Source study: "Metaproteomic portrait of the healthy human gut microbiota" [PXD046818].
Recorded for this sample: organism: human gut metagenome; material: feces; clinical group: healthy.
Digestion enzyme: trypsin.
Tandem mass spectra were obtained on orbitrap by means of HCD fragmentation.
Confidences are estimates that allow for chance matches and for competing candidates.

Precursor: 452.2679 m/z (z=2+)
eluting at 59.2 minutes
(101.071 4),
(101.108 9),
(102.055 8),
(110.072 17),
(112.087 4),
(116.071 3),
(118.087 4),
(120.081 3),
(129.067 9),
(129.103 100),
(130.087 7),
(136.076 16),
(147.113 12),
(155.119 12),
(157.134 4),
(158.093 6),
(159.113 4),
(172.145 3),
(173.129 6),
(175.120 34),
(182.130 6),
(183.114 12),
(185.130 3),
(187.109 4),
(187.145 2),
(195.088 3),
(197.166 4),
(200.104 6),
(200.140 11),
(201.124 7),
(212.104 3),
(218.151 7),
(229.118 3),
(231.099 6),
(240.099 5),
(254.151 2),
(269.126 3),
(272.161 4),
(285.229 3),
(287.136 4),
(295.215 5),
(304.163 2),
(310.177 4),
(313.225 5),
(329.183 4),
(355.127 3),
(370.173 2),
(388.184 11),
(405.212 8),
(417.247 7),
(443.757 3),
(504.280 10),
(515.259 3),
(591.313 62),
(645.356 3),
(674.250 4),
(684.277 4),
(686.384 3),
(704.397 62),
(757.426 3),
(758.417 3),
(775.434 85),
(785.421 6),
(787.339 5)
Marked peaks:
a1	101.108
immonium E	102.055
immonium R-NH3	112.087
AI-CO internal	157.134
y1-NH3	158.093
SV-CO internal	159.113
a2	172.145
IS-CO internal	173.129
y1	175.120
b2-H2O	182.130
b2-NH3	183.114
AI internal	185.130
SV internal	187.109
b2	200.140
IS internal	201.124
TE internal	231.099
AIS-H2O internal	254.151
AIS internal	272.161
a3	285.229
y2-NH3	287.136
b3-H2O	295.215
y2	304.163
b3	313.225
y3-NH3	388.184
y3	405.212
precursor-NH3++	443.757
y4	504.280
y5	591.313
y6-H2O	686.384
y6	704.397
y7-H2O	757.426
y7	775.434
ID: KAISVTER, 0.99
Chemical formula: C38H70N12O13
Matched intensity: 60%
Backbone bonds with an ion: 7 of 7
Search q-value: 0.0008
Measured neutral mass: 902.521 Da
Order not shown by the fragments: none